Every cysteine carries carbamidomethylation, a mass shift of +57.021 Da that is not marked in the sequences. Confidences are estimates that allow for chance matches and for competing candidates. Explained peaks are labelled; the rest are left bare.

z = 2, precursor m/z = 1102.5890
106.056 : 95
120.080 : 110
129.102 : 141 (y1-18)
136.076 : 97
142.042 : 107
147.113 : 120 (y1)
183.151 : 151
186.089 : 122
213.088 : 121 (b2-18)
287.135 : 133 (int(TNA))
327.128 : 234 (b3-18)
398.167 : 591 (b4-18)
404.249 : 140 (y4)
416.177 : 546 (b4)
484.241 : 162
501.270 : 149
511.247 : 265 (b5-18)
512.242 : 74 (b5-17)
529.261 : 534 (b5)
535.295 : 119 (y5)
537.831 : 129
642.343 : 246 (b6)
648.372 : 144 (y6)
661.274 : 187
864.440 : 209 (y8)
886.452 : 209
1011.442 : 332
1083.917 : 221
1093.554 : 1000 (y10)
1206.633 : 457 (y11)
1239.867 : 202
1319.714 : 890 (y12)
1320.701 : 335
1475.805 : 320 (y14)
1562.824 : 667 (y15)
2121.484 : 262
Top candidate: ETNALISGVLLTQTDLMASVK (confidence 0.90)
Formula: C95H166N24O33S; Calculated monoisotopic mass: 2203.1770 Da; Mass error: -6.1 ppm; Cleavages seen: 12 of 20; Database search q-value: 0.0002; Source protein: Dynein, axonemal, heavy chain 3, isoform D (Dnah3, Q9VZ77); Species: Drosophila melanogaster; Precursor neutral mass: 2203.163 Da; Order not shown by the fragments: E1-A4, G8-V9, T12-Q13, T14-D15, A18-V20

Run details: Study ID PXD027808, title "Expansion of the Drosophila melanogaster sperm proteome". Source organism: Drosophila melanogaster. Proteomic analysis of sperm isolated from seminal vesicles of Drosophila melanogaster males to expand the sperm proteome. Sperm came from 7-day-old virgin and mated males, about 300 males pooled per replicate, with two biological replicates per condition planned. Sample conditions: strain: w1118; material: sperm from seminal vesicles; time: 7 days old; medium: cornmeal medium. The peptides come from proteins digested with trypsin. The measurements were made on Q Exactive.